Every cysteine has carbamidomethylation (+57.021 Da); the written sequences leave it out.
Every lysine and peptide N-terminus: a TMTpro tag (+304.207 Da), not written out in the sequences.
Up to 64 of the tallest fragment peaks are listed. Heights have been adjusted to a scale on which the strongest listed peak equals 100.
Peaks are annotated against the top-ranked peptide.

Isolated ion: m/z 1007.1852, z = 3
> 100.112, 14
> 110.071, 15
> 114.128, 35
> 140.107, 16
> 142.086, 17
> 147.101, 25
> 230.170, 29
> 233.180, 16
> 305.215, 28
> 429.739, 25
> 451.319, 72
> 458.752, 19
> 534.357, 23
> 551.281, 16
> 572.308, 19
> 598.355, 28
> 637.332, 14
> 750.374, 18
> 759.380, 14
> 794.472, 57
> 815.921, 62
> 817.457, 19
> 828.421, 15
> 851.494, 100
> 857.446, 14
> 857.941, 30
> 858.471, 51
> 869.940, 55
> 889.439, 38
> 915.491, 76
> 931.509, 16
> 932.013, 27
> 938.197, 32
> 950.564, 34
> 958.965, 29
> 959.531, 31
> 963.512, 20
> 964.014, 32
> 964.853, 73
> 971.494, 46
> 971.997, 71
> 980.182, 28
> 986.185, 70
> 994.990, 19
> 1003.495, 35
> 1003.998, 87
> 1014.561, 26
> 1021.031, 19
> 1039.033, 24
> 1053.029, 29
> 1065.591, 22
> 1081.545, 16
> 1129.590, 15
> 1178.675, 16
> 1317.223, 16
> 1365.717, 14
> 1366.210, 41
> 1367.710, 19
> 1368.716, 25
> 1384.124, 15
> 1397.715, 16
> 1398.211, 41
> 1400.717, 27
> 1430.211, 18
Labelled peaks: {"y1": 451.32, "y2": 598.36, "y4": 858.47, "y4^2+": 429.74, "y5": 915.49, "y6": 1014.56, "y7": 1129.59, "b3^2+": 572.31, "b7^2+": 759.38, "b8^2+": 815.92, "b9^2+": 889.44, "b11^2+": 1003.50, "b12^2+": 1053.03, "b13^2+": 1081.55, "y2-CH4SO": 534.36, "y4-CH4SO": 794.47, "y5-CH4SO": 851.49, "y6-CH4SO": 950.56, "y7-CH4SO": 1065.59, "y8-CH4SO": 1178.68, "b7-H2O^2+": 750.37, "b11-NH3^2+": 994.99, "intact tag": 305.22}
Leading candidate: YY(+79.97)KETSGLM(+15.99)LDVGPYM(+15.99)K
Estimated confidence: 0.70
Alternative assignments: Y(+79.97)YKETSGLM(+15.99)LDVGPYM(+15.99)K [0.30]
Same sequence; the site is what is uncertain.
Species: Homo sapiens | Precursor neutral mass: 3018.534 Da

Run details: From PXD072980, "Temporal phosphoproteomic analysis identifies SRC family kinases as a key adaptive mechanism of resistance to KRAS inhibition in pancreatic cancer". Sample source (organism): Homo sapiens. Sample details: material: pancreatic cancer cells. The proteins were cleaved with trypsin. Instrument: Orbitrap Exploris 480; fragmentation: HCD.